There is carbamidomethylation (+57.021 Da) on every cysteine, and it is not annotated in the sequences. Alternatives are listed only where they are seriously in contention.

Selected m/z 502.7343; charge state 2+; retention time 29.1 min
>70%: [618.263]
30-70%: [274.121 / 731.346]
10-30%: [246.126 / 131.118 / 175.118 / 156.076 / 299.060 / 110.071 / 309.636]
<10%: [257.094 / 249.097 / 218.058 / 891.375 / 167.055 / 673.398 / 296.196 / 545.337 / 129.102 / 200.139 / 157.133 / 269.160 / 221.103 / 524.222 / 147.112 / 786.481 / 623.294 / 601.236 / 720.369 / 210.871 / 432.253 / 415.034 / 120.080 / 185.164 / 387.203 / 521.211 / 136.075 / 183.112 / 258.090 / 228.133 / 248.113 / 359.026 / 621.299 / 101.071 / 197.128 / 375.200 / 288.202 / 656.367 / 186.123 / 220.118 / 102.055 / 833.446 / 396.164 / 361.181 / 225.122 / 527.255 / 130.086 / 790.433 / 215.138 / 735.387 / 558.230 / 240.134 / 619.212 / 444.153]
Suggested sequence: LCIPCADR
ID confidence: 0.99
Other contenders: none
Modified residues: only the fixed ones
Formula: C40H69N13O13S2
Monoisotopic mass: 1003.4579 Da
Error: -3.9 ppm
Matched intensity: 51%
Protein match: Four and a half LIM domains protein 2-like (LOC116299766, A0A6P8IAU5)
Protein positions: 173-180
Peak assignments:
  175.118 y1
  246.126 a2
  258.090 int. PC
  274.121 b2
  309.636 y5 2+
  361.181 y3
  387.203 b3
  444.153 int. PCAD
  521.211 y4
  601.236 y5-NH3
  618.263 y5
  731.346 y6
  891.375 y7

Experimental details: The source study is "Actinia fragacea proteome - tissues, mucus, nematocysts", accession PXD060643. Species: Actinia fragacea. Protease: trypsin. Acquired on Q Exactive HF with HCD.